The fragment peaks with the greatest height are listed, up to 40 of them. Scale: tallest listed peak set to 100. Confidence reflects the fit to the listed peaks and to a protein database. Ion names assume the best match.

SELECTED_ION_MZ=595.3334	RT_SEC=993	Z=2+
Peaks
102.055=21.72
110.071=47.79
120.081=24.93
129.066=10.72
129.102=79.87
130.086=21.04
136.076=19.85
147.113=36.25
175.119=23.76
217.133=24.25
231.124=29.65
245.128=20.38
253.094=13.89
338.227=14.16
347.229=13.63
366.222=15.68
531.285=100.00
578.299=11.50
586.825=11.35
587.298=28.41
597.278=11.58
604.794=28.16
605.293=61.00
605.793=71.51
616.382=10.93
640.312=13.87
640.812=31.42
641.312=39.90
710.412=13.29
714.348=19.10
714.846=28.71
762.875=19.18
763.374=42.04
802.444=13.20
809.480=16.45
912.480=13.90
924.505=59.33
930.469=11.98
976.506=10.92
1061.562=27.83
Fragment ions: 110.071 is immonium H | 129.102 is y1-H2O+ | 130.086 is y1-NH3+ | 136.076 is immonium Y | 147.113 is y1+ | 347.229 is y3+ | 531.285 is y9++ | 586.825 is precursor-NH3++ | 710.412 is y6+ | 809.480 is y7+ | 924.505 is y8+ | 930.469 is b8+ | 1061.562 is y9+
Peptide: KHDVSLYSLK
Probability correct: 99%
Elemental formula: C54H88N14O16 | Theoretical neutral mass: 1188.6503 Da | Precursor error: +1.7 ppm | Matched intensity: 41% | Cleavages seen: 7 of 9 | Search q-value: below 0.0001 | Protein: Glycosyl transferase group 1 (Amuc_2084, B2UPC2) | Residues: 30-39 | Taxon: Akkermansia muciniphila

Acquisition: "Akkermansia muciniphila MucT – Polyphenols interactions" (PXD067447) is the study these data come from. Sample: Akkermansia muciniphila ATCC BAA-835. Sample conditions: strain: MucT (ATCC BAA-835); material: cells; medium: basal medium; treatment: vehicle control; time: 21 h. Proteins were subjected to digestion with trypsin. Fragmentation: HCD; instrument: Orbitrap Exploris 480.